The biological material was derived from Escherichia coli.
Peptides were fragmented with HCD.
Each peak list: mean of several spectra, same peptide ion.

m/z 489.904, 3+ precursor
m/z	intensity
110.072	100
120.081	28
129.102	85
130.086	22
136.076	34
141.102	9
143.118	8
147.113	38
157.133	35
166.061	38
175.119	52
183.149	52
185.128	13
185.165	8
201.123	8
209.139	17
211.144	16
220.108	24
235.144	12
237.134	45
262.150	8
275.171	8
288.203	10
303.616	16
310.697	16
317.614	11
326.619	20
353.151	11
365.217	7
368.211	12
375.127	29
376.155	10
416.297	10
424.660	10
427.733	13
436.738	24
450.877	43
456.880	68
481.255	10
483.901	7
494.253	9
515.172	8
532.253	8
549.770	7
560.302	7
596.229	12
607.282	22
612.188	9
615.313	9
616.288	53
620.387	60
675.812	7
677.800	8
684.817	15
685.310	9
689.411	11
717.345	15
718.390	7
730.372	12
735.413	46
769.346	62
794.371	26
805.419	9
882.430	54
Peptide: VHDEDHN(deam)GFKLR
ID confidence: confident
Next best: -
PTMs: deamidation on N7
Monoisotopic mass: 1466.6902 Da
Explained intensity: 44%
Ion assignments: 110.072 imm. H, 456.880 y11³⁺, 620.387 y5, 616.288 y10²⁺, 175.119 y1, 735.413 y6, 237.134 b2, 120.081 imm. F, 436.738 y7²⁺, 607.282 y10-H2O²⁺, 209.139 a2, 310.697 y5²⁺, 684.817 y11²⁺, 368.211 y6²⁺, 596.229 b5, 424.660 b7²⁺, 288.203 y2, 416.297 y3, 494.253 y8²⁺, 685.310 y11²⁺+i, 483.901 p-H2O³⁺, 549.770 y9-H2O²⁺, 675.812 y11-H2O²⁺, 718.390 y6-NH3